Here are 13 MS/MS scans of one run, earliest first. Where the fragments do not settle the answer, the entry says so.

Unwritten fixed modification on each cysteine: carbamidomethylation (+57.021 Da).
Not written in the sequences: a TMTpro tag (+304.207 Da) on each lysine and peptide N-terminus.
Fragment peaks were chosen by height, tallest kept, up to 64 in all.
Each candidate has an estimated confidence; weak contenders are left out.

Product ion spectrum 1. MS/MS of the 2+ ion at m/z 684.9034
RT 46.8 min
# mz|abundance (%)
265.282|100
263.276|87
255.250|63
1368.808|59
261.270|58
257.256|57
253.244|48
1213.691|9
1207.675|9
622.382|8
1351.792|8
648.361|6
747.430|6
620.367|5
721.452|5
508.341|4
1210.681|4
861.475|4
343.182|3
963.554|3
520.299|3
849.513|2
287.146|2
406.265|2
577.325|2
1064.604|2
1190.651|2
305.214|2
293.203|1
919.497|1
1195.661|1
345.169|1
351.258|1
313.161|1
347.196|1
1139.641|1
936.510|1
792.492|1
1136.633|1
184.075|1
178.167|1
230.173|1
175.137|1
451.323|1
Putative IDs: {"TNGAVNGK": 0.90}
Elemental formula: C46[13C]14H103N13[15N]4O18
Intensity explained: 19%
Precursor neutral mass: 1367.792 Da
Annotated peaks: {"intact tag": 305.214, "b1": 406.265, "y1": 451.323, "y2": 508.341, "b2": 520.299, "b3": 577.325, "a4": 620.367, "y3": 622.382, "b4": 648.361, "y4": 721.452, "b5": 747.430, "y5": 792.492, "y6": 849.513, "b6": 861.475, "y7": 963.554, "parent": 1368.808}

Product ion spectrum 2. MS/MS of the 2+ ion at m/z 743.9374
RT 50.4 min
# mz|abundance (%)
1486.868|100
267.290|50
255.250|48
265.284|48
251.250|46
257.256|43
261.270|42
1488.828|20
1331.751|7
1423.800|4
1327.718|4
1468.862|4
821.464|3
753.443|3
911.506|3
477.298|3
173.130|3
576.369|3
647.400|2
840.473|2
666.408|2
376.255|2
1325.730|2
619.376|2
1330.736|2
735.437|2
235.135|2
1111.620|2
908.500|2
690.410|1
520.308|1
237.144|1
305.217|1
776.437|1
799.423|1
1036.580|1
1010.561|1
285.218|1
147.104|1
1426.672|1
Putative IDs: {"ATVASSSQK": 0.90}
Elemental formula: C51[13C]14H113N13[15N]4O21
Intensity explained: 28%
Precursor neutral mass: 1485.860 Da
Annotated peaks: {"b1": 376.255, "b2": 477.298, "b3": 576.369, "b4": 647.400, "y3": 666.408, "parent-NH3(2+)": 735.437, "y4": 753.443, "b6": 821.464, "y5": 840.473, "b7": 908.500, "y6": 911.506, "y7": 1010.561, "b8": 1036.580, "y8": 1111.620, "parent": 1486.868}

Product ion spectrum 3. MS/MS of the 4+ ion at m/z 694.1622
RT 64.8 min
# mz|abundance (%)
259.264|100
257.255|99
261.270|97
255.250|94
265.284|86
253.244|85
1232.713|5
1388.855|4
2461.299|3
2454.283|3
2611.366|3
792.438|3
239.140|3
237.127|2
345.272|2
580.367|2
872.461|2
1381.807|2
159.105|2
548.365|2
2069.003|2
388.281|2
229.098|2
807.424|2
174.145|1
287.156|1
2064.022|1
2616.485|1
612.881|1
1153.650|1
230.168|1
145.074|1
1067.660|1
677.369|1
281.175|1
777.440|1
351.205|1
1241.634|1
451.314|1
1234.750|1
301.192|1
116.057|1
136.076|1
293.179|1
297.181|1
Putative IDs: {"NSATEAAKPAKPDEK": 0.90}
Elemental formula: C97[13C]28H209N23[15N]8O37
Intensity explained: 1%
Precursor neutral mass: 2772.620 Da
Annotated peaks: {"y2": 580.367, "y5(2+)": 612.881, "b5": 807.424, "b14-NH3(2+)": 1153.650, "b8": 1381.807}

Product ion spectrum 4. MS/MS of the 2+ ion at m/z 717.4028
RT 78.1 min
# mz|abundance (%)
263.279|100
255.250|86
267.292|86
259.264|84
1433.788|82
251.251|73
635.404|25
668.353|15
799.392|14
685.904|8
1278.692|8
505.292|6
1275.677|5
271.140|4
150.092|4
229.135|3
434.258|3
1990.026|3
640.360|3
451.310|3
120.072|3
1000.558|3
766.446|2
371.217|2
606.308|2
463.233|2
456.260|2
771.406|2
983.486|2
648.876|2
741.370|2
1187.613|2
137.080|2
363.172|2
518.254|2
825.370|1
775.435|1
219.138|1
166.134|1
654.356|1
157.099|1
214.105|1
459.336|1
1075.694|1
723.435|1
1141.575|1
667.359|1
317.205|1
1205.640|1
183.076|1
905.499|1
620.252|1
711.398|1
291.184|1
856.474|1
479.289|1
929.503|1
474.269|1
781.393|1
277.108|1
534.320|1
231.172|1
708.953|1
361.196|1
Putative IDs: {"EAYMPSK": 0.90}
Elemental formula: C52[13C]14H106N10[15N]4O18S
Intensity explained: 24%
Precursor neutral mass: 1432.791 Da
Annotated peaks: {"b1": 434.258, "y5-H2O(2+)": 456.260, "b2": 505.292, "y3": 635.404, "a3": 640.360, "b3": 668.353, "y4": 766.446, "a4": 771.406, "b4-H2O": 781.393, "b4": 799.392, "y5": 929.503, "b6": 983.486, "y6": 1000.558, "parent": 1433.788}

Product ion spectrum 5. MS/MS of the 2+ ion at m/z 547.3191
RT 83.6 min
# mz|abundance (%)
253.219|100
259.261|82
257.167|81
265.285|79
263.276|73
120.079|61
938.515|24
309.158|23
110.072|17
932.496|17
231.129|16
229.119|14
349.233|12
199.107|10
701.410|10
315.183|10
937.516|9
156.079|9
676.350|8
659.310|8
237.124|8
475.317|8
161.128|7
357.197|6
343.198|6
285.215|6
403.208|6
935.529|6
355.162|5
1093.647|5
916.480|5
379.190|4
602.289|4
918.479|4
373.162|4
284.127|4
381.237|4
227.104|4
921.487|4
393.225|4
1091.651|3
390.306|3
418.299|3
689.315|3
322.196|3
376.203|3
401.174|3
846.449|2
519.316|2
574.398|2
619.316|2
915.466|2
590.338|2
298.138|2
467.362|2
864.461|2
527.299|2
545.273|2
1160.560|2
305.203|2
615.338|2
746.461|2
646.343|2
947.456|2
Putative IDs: {"LGPEAFR": 0.35, "IGPEAFR": 0.35, "another sequence or form": 0.30}
Mass alone cannot separate the I and L versions.
Precursor neutral mass: 1092.624 Da
Annotated peaks, assuming the first: {"immonium F": 120.079, "y3-NH3": 376.203, "a1": 390.306, "y3": 393.225, "b1": 418.299, "b2": 475.317, "y5-NH3": 602.289, "y5": 619.316, "y6-NH3": 659.310, "y6": 676.350, "b4": 701.410}

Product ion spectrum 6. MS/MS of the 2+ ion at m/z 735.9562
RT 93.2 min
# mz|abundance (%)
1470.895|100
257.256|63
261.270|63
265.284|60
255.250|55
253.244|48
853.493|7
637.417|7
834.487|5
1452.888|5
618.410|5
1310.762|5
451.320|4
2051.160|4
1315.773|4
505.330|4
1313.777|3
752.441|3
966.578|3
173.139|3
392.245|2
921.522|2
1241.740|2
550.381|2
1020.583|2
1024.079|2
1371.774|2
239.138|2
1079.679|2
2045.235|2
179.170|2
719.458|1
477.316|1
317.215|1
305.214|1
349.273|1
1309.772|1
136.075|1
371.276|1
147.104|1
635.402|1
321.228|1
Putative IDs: {"SIITDSVK": 0.90}
Elemental formula: C53[13C]14H117N11[15N]4O20
Intensity explained: 31%
Precursor neutral mass: 1469.898 Da
Annotated peaks: {"intact tag": 305.214, "b1": 392.245, "y1": 451.320, "b2": 505.330, "y2": 550.381, "b3": 618.410, "y3": 637.417, "b4": 719.458, "y4": 752.441, "b5": 834.487, "y5": 853.493, "b6": 921.522, "y6": 966.578, "b7": 1020.583, "y7": 1079.679, "parent": 1470.895}

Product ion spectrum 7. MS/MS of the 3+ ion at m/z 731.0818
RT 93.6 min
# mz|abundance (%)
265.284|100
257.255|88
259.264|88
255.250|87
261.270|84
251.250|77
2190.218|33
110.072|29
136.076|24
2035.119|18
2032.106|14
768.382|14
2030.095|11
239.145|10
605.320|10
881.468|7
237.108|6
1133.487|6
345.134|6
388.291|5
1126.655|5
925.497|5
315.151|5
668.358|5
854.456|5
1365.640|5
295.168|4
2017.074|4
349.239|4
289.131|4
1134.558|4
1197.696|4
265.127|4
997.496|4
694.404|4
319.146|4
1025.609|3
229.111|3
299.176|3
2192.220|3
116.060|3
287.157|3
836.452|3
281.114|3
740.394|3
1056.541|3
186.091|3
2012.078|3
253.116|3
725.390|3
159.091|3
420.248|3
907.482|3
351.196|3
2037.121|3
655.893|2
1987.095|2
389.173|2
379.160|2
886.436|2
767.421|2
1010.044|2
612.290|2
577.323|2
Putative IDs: {"DGQYILATGTYKPR": 0.90}
Elemental formula: C87[13C]14H161N21[15N]4O28
Intensity explained: 9%
Precursor neutral mass: 2190.224 Da
Annotated peaks: {"immonium Y": 136.076, "b1": 420.248, "a3": 577.323, "b3": 605.320, "y9(2+)": 655.893, "a4": 740.394, "b4": 768.382, "b5": 881.468, "y6": 1025.609, "y7": 1126.655, "y8": 1197.696}
Probably co-isolated: DFTVSAMHGDMDQK (3+), giving b3 668.358, y3 694.404, b5 854.456, b6 925.497, y6 997.496, b7 1056.541, y7 1134.558, b10 1365.640

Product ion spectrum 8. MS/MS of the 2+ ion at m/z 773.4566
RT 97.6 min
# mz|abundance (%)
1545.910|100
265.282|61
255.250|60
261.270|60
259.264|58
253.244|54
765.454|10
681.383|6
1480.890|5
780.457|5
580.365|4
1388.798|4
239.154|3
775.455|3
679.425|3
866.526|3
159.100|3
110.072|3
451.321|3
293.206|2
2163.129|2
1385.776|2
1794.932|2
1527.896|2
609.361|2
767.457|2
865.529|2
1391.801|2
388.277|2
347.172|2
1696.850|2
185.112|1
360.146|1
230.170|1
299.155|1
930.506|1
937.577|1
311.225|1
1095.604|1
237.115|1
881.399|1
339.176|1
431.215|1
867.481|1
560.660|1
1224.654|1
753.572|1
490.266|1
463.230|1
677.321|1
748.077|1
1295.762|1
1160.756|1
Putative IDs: {"TGFAVSVEK": 0.90}
Elemental formula: C58[13C]14H118N12[15N]4O20
Intensity explained: 25%
Precursor neutral mass: 1544.899 Da
Annotated peaks: {"y1": 451.321, "y2": 580.365, "y3": 679.425, "b4": 681.383, "b5": 780.457, "y5": 865.529, "b6": 867.481, "b8": 1095.604, "parent": 1545.910}

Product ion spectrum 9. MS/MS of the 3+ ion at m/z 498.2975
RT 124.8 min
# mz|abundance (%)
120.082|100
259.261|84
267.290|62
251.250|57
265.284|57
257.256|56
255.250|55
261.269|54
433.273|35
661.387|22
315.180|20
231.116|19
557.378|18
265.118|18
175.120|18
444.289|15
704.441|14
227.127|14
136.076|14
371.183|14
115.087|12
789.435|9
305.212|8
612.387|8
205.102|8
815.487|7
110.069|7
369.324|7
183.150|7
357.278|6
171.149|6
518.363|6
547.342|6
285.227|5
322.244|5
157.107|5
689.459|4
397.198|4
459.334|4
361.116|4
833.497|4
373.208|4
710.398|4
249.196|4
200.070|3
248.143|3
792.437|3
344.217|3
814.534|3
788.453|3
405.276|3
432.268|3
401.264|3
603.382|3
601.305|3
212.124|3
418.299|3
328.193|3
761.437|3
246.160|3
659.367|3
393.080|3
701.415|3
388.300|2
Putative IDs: {"QIDQFLVVAR": 0.99}
Elemental formula: C62[13C]7H114N16[15N]2O18
Intensity explained: 28%
Precursor neutral mass: 1491.871 Da
Annotated peaks: {"immonium F": 120.082, "y1-H2O": 157.107, "y1": 175.120, "y2": 246.160, "intact tag": 305.212, "y3-NH3": 328.193, "y6-NH3(2+)": 344.217, "a1": 405.276, "b1": 433.273, "y4": 444.289, "a2": 518.363, "y5": 557.378, "b3": 661.387, "y6": 704.441, "b4": 789.435, "y7-NH3": 815.487}

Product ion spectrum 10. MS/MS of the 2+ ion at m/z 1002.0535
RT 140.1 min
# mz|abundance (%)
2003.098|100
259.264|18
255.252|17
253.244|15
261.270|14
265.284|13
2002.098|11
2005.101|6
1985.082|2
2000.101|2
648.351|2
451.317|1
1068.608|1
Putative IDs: {"DIDISSPEFMIK": 0.90}
Elemental formula: C78[13C]14H149N15[15N]4O27S
Intensity explained: 52%
Precursor neutral mass: 2002.092 Da
Annotated peaks: {"y1": 451.317, "b3": 648.351, "y6": 1068.608, "parent": 2003.098}

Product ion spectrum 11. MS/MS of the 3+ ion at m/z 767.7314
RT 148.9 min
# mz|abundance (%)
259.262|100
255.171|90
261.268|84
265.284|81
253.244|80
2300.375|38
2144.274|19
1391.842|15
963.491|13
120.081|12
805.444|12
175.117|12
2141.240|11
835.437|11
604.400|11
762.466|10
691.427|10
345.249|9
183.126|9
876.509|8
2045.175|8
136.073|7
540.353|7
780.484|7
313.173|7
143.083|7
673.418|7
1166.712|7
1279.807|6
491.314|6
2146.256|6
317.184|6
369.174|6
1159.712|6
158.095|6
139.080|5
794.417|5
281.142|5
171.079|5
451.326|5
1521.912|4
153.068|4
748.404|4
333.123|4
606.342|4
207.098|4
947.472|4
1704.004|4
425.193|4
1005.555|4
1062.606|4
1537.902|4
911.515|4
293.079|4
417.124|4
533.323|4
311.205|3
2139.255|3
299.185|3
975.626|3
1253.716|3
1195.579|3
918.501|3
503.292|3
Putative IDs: {"SVLSANETTMQSMESLLR": 0.90}
Elemental formula: C89[13C]7H166N24[15N]2O34S2
Intensity explained: 12%
Precursor neutral mass: 2300.172 Da
Annotated peaks: {"y1-NH3": 158.095, "y1": 175.117, "b2": 491.314, "b3": 604.400, "b4-H2O": 673.418, "b4": 691.427, "y6": 748.404, "b5": 762.466, "y7": 835.437, "b6": 876.509, "y8": 963.491, "b7": 1005.555, "y10": 1195.579}

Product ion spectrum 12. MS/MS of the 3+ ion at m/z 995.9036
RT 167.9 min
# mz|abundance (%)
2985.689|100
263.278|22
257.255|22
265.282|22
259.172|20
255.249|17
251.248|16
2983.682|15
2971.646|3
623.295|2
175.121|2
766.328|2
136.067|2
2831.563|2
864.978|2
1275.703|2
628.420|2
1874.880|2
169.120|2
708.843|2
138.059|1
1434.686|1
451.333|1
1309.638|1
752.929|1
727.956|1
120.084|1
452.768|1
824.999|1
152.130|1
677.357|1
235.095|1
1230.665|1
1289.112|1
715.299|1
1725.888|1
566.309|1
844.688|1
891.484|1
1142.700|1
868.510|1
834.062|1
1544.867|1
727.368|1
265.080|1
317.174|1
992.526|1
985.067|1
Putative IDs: {"LQNELDNVSTLLEEAEKK": 0.60, "another sequence or form": 0.40}
Precursor neutral mass: 2984.689 Da
Annotated peaks: {"y12(2+)": 985.067, "b8": 1230.665, "y17-H2O(2+)": 1275.703, "parent": 2985.689}

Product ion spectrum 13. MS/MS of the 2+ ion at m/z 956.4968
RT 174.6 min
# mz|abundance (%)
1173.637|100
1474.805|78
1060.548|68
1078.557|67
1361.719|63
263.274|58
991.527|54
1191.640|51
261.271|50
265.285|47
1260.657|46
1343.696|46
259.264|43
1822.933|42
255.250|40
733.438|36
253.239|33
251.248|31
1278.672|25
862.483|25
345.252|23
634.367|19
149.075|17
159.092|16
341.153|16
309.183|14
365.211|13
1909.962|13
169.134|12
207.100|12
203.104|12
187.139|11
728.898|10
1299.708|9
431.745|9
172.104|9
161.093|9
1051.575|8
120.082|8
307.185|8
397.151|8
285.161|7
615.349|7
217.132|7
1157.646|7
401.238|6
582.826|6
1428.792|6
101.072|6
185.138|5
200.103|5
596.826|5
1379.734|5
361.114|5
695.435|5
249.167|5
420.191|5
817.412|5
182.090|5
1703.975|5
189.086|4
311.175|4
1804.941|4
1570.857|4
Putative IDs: {"LSEVEESISTLMQAA": 0.99}
Elemental formula: C75[13C]7H139N17[15N]2O30S
Intensity explained: 52%
Precursor neutral mass: 1910.979 Da
Annotated peaks: {"immonium Q": 101.072, "y2": 161.093, "int(ST)": 189.086, "int(QA)": 200.103, "y4": 420.191, "b3": 634.367, "b4": 733.438, "y8-NH3": 817.412, "b5": 862.483, "b6": 991.527, "b7-H2O": 1060.548, "b7": 1078.557, "b8-H2O": 1173.637, "b8": 1191.640, "b9-H2O": 1260.657, "b9": 1278.672, "b10-H2O": 1361.719, "b10": 1379.734, "b11-H2O": 1474.805, "b14-H2O": 1804.941, "b14": 1822.933}

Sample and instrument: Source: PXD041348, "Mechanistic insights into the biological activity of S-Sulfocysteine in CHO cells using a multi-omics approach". Species: Cricetulus griseus. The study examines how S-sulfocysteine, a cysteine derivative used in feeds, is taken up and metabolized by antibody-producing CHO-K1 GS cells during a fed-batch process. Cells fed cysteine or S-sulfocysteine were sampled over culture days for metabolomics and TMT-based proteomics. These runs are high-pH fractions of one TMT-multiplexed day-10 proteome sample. Sample conditions: run type: fraction series; strain: CHO-K1 GS; material: cells; extract: tryptic peptides, high pH reversed-phase fraction; fraction: fraction 3. Proteins were digested with trypsin. MS/MS acquired on timsTOF Pro.